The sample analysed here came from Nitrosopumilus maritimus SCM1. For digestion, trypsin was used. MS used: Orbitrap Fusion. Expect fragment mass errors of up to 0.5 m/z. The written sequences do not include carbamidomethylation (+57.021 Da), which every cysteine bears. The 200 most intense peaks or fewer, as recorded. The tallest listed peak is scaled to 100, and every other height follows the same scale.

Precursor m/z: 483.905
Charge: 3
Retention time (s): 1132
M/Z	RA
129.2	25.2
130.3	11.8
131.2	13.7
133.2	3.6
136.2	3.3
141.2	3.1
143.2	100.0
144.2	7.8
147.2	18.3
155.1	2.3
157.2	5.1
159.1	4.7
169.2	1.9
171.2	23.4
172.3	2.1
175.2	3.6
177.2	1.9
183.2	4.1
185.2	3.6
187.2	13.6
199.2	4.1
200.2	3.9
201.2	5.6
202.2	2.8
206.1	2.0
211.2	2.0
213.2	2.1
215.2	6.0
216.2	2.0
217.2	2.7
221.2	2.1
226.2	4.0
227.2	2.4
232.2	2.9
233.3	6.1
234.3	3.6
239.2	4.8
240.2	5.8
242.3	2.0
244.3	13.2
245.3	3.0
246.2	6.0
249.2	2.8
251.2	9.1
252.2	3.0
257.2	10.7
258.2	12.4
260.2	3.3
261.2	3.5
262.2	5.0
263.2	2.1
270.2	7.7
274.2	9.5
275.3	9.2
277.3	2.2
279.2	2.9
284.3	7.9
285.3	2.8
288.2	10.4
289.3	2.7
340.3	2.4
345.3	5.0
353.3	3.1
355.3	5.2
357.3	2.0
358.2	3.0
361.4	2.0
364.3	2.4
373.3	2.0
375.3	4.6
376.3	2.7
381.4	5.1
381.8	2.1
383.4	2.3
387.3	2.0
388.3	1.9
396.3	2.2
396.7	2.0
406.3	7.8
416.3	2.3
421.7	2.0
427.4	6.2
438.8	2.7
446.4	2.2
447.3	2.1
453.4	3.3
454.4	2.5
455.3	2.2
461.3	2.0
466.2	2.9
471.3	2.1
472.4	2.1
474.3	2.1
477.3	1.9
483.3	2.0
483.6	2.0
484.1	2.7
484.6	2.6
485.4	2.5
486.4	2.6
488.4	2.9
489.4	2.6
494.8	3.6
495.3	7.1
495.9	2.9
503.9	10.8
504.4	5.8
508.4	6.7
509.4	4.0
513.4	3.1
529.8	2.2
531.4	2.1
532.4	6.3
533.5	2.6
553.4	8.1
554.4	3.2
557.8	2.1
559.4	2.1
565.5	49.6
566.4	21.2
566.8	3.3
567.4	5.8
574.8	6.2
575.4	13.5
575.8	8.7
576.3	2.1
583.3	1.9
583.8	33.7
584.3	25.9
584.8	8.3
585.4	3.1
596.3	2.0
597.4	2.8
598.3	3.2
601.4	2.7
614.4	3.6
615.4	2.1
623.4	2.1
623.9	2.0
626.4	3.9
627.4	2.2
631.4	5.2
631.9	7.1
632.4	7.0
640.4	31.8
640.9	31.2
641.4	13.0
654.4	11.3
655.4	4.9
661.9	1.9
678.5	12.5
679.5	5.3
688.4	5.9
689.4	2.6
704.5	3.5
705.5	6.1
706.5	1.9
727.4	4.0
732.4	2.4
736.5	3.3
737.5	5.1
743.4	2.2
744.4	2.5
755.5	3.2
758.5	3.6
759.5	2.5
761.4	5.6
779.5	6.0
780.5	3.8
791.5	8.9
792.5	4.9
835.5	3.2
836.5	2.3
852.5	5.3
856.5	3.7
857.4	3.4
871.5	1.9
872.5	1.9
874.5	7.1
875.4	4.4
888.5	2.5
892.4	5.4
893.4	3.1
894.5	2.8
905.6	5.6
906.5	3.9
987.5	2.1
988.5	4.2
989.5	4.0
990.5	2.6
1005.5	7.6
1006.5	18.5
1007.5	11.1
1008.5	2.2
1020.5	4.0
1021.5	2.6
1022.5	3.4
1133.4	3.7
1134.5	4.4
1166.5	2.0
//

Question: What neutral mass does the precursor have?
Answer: 1448.693 Da [(m/z − 1.00728) × 3].

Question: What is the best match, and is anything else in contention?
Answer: GILCTNHTFMQK - 0.99

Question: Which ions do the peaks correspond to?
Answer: 129.2 -> y1-H2O; 143.2 -> a2; 147.2 -> y1; 171.2 -> b2; 257.2 -> y2-H2O; 258.2 -> y2-NH3; 284.3 -> b3; 406.3 -> y3; 503.9 -> y8++; 553.4 -> y4; 554.4 -> y4 13C; 583.8 -> y9++; 640.4 -> y10++; 654.4 -> y5; 655.4 -> y5 13C; 791.5 -> y6; 792.5 -> y6 13C; 905.6 -> y7; 906.5 -> y7 13C; 1006.5 -> y8; 1007.5 -> y8 13C; 1166.5 -> y9

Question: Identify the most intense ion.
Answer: The signal at m/z 143.2 is annotated a2: the first 2 residues (GI), charge 1+, minus CO.

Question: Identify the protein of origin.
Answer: Putative [LysW]-L-2-aminoadipate/[LysW]-L-glutamate phosphate reductase (lysY, A9A1K6), residues 238 to 249.